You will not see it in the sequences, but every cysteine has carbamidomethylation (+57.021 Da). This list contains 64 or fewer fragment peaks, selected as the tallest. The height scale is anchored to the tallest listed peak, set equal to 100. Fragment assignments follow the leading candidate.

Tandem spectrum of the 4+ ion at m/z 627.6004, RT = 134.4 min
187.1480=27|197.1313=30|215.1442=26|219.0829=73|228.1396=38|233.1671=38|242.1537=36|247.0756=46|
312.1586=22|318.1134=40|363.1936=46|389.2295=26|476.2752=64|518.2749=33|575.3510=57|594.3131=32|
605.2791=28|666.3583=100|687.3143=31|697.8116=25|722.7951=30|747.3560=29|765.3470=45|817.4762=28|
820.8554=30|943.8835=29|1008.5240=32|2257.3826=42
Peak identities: 363.1936 (y3); 476.2752 (y4); 575.3510 (y5); 817.4762 (y7); 242.1537 (b3); 389.2295 (b4)
First choice: AGLFLEGQIHPELEGVEIVISEK (tentative, 60%); none of these (tentative, 40%)
Neutral mass: 2506.372 Da

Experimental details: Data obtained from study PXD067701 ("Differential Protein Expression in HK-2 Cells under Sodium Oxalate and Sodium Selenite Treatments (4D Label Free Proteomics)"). Sample species: Homo sapiens. Sample conditions: strain: HK-2; material: cells; treatment: sodium oxalate. Digestion was done with trypsin. Mass spectrometer Q Exactive, fragmentation HCD.